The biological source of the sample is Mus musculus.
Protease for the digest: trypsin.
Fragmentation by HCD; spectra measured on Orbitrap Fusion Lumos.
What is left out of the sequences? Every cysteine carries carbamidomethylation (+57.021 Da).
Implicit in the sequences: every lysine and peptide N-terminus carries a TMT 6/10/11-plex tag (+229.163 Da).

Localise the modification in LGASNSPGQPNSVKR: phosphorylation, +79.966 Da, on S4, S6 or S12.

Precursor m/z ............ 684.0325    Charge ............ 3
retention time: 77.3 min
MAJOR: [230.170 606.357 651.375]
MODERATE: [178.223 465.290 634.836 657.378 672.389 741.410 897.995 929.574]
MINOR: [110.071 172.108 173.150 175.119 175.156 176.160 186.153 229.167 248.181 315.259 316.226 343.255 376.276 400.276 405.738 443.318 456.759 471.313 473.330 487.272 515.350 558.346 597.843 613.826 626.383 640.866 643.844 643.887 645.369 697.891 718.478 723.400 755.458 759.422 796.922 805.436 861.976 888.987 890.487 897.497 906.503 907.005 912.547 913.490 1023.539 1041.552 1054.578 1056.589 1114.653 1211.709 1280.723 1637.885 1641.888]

b4 at 558.346 and b5 at 672.389 can be explained by S6 but not by S4. What is seen for y6++ at 465.290, y9++ at 606.357 and y6 at 929.574 fits S6 and does not fit S12. The modification lies on S6, hence LGASNS(ph)PGQPNSVKR.

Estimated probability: 99%
Explained peaks:
175.12 → y1
230.17 → tag ion
315.26 → a1
316.23 → y3++
343.26 → b1
400.28 → b2
443.32 → a3
465.29 → y6++
471.31 → b3
515.35 → y2-NH3
558.35 → b4
597.84 → y9-NH3++
606.36 → y9++
640.87 → y10-H3PO4++
651.38 → prec-H3PO4+++
672.39 → b5
697.89 → y11-H3PO4++
718.48 → y4
741.41 → b6-H3PO4
755.46 → internal PNSVK
805.44 → y14-H3PO4++
912.55 → y6-NH3
929.57 → y6
1023.54 → b9-H3PO4
1114.65 → y8
1211.71 → y9
1280.72 → y10-H3PO4